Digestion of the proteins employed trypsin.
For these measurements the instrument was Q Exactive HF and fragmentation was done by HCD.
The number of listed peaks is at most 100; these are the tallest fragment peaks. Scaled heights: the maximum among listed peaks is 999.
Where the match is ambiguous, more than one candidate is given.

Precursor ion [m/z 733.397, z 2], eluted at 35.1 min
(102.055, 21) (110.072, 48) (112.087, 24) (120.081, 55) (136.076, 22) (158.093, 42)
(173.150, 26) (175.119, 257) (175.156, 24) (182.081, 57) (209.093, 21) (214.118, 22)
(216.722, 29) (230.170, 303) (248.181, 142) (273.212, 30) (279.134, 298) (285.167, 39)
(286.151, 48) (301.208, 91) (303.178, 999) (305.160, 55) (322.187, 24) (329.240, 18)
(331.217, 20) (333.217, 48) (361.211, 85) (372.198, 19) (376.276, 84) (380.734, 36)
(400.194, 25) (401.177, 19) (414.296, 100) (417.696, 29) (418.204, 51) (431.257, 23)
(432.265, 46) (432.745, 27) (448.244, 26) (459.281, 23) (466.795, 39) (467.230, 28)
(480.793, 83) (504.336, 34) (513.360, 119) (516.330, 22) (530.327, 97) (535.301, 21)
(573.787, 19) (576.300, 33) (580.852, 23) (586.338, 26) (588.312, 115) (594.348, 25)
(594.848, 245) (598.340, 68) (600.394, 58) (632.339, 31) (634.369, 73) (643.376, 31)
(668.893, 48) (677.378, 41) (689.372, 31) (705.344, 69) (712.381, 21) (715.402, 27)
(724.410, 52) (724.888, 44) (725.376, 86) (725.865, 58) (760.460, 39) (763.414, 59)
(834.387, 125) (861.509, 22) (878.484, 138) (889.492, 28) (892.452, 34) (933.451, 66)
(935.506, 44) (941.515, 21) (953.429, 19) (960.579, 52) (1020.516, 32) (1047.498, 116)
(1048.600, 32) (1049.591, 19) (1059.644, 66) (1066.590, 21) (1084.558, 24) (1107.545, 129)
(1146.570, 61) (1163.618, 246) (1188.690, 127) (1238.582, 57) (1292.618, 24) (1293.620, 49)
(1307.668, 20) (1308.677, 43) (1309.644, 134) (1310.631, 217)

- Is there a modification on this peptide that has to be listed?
  Yes. On the peptide: a TMT 6/10/11-plex tag on the N-terminus and deamidation on N9.

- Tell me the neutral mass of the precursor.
  It comes to 1464.779 Da, via (m/z − 1.00728) × 2.

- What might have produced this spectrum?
  (tmt)-ALVSYDGLN(deam)QR (prob. 0.99)

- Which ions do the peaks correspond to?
  303.178 [y2], 230.170 [tag ion], 175.119 [y1], 1163.618 [b9], 878.484 [b6], 513.360 [b3], 588.312 [y5], 414.296 [b2], 301.208 [b1], 600.394 [b4], 418.204 [y3], 286.151 [y2-NH3], 724.888 [prec-NH3++], 935.506 [b7], 158.093 [y1-NH3], 285.167 [y2-H2O], 273.212 [a1], 400.194 [y3-H2O], 112.087 [imm. R-NH3], 136.076 [imm. Y], 953.429 [y8], 401.177 [y3-NH3]

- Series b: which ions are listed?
  b1, b2, b3, b4, b6, b7 and b9.

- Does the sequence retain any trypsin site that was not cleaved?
  Zero.

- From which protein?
  Mammalian ependymin-related protein 1 (Epdr1, Q5XII0), residues 65 to 75.

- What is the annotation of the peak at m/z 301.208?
  The ion at m/z 301.208 is b1, corresponding to the first residue (A), charge 1+.